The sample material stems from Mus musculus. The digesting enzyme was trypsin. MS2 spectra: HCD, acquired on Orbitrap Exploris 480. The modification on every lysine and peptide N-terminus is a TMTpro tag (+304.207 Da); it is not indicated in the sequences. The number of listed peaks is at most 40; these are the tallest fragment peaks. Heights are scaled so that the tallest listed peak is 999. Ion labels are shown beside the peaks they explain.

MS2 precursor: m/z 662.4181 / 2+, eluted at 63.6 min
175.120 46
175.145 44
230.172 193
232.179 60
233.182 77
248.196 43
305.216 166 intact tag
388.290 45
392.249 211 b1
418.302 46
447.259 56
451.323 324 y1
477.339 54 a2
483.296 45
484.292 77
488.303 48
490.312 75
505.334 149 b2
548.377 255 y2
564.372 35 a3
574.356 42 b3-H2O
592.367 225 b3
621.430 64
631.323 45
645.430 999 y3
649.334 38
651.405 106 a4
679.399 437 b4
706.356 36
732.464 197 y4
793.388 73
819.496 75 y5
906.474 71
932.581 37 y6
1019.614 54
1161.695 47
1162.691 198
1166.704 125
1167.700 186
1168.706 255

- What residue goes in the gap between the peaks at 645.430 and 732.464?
  Observed difference: 87.034. Matching residue: serine (S). Residue mass: 87.032.

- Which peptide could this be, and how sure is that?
  SLSSPPK, 0.99

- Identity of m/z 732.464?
  The identity of the m/z 732.464 peak is y4: the last 4 residues (SPPK), charge 1+.

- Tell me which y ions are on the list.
  y1, y2, y3, y4, y5 and y6.

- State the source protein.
  WD repeat and FYVE domain-containing protein 3 (Wdfy3, Q6VNB8), residues 664 to 670 (not unique: other genes encoding it, 1).

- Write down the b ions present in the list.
  b1, b2, b3 and b4.